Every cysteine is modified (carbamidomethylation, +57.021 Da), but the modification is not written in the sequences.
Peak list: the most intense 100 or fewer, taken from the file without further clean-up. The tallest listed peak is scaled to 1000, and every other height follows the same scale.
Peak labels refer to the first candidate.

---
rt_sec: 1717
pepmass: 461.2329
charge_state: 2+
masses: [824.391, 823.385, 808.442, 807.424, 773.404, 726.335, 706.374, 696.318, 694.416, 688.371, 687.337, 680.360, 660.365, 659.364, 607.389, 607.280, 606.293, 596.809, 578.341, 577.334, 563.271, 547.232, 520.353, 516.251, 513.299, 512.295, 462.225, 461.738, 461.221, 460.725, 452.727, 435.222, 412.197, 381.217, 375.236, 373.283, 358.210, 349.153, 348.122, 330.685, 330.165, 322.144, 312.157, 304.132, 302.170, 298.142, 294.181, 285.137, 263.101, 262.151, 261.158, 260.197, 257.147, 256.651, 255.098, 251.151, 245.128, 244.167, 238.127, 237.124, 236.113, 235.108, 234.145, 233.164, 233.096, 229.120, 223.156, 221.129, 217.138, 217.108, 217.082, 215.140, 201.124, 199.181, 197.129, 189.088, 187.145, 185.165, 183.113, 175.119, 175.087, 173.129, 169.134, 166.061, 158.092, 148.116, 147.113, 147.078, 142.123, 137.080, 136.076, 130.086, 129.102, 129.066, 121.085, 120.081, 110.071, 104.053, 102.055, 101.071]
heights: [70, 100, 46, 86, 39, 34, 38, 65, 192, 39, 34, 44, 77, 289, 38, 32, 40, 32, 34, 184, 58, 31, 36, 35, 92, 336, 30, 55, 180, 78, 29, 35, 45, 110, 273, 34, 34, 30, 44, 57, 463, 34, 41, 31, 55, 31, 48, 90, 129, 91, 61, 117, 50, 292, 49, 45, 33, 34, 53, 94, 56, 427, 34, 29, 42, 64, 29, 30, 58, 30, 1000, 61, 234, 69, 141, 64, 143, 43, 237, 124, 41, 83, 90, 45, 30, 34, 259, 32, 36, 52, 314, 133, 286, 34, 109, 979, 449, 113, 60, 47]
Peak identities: 175.119 y1, 262.151 y2, 375.236 y3, 512.295 y4, 256.651 y4^2, 659.364 y5, 263.101 b2, 547.232 b4, 158.092 y1-NH3, 245.128 y2-NH3, 358.210 y3-NH3, 235.108 a2, 110.071 H immonium, 120.081 F immonium, 121.085 F immonium 13C, 236.113 a2 13C, 513.299 y4 13C, 660.365 y5 13C
Candidate: DFFHLSR [0.98]
PTMs: none; Molecular formula: C43H60N12O11; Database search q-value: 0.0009

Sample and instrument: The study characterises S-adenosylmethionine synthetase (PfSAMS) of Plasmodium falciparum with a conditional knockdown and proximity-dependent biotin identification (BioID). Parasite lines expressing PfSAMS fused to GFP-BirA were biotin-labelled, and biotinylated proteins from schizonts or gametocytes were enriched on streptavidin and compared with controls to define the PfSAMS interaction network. Sample details: organism: Plasmodium falciparum; strain: NF54; extract: streptavidin pull-down of biotinylated proteins; method: nanoLC-MS/MS Orbitrap Exploris 480 DDA positive mode. Protease used: trypsin. Fragmentation type: HCD.